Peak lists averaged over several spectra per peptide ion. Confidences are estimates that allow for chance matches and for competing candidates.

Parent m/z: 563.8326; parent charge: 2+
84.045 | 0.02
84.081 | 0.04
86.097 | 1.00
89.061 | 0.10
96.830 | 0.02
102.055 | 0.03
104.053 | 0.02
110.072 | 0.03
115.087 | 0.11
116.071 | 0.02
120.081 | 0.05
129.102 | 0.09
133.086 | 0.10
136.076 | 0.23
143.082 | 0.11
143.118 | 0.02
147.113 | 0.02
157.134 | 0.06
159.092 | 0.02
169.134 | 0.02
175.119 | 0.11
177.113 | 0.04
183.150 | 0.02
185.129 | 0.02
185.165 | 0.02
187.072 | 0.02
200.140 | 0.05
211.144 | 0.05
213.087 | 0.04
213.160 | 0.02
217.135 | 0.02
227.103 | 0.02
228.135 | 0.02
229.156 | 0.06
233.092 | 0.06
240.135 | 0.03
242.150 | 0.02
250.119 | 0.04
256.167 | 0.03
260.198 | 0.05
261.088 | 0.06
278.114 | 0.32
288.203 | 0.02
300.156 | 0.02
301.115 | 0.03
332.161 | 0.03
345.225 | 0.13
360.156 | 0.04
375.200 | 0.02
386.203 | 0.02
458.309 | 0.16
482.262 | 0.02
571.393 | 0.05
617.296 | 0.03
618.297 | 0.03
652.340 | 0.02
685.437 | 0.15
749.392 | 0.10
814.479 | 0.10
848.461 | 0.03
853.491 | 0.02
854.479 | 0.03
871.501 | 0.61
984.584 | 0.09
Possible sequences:
#1 AAIGENILGLR - firm
Monoisotopic mass: 1125.6506 Da
Source protein: Hydroxylamine reductase (hcp, P75825)
Protein positions: 142-152
Order not fixed by the main ion series: none
Labelled peaks: 84.045 imm. E-H2O, 86.097 imm. L/I, 102.055 imm. E, 115.087 a2, 143.082 b2, 157.134 AI-CO internal, 175.119 y1, 185.129 AI internal, 187.072 GE internal, 200.140 NI-CO internal, 228.135 NI internal, 242.150 AIG internal, 256.167 b3, 288.203 y2, 300.156 IGE internal, 301.115 GEN internal, 345.225 y3, 458.309 y4, 571.393 y5, 685.437 y6, 814.479 y7, 853.491 y8-H2O, 854.479 y8-NH3, 871.501 y8, 984.584 y9

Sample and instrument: Derived from Escherichia coli. Precursor fragmentation: HCD.